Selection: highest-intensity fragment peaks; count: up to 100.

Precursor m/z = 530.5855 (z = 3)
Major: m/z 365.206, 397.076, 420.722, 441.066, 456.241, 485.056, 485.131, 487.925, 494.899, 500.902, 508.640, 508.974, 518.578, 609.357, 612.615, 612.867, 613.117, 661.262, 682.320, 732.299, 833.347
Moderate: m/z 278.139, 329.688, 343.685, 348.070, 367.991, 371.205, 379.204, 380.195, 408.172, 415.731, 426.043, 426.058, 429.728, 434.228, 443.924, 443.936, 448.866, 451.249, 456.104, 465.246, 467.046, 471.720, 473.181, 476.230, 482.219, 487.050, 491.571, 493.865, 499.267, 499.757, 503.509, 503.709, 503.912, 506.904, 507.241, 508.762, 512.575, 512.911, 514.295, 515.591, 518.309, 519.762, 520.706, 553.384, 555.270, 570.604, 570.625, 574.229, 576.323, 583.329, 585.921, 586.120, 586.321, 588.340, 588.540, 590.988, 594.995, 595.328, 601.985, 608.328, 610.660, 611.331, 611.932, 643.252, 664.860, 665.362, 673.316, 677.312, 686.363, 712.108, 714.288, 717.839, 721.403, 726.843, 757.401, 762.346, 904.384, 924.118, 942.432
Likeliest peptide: HGSKYLATASTMDHA
Estimated confidence: very high, 99%
Alternative assignments: none in contention
Chemical formula: C67H104N20O23S | Calculated mass: 1588.7304 Da | Precursor error: +2.7 ppm | Intensity explained: 26% | Bond coverage: 8 of 14 | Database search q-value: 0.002 | Precursor neutral mass: 1588.735 Da | Residues whose order the peaks leave open: G2-L6, M12-D13, H14-A15
Annotation:
278.139: b5-H2O^2+
343.685: b6^2+
379.204: b7^2+
408.172: y8-H2O^2+
420.722: b8-H2O^2+
429.728: b8^2+
456.241: b9-H2O^2+
465.246: b9^2+
473.181: y4
499.757: b10-H2O^2+
508.762: b10^2+
555.270: b5-H2O
574.229: y5
643.252: y6-H2O
661.262: y6
673.316: b13-H2O^2+
682.320: b13^2+
686.363: b6
714.288: y7-H2O
717.839: y14-H2O^2+
726.843: y14^2+
732.299: y7
757.401: b7
833.347: y8
904.384: y9

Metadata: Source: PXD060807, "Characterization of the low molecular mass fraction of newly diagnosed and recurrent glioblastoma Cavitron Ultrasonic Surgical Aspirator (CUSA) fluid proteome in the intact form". Organism(s): Homo sapiens. Experimental condition: material: CUSA fluid from tumor core; clinical group: recurrent glioblastoma; extract: <10 kDa filtrate, intact peptides (FASP); pooling: pooled across patients. Digestion: none; peptides measured without protease treatment. Recorded on LTQ Orbitrap Elite.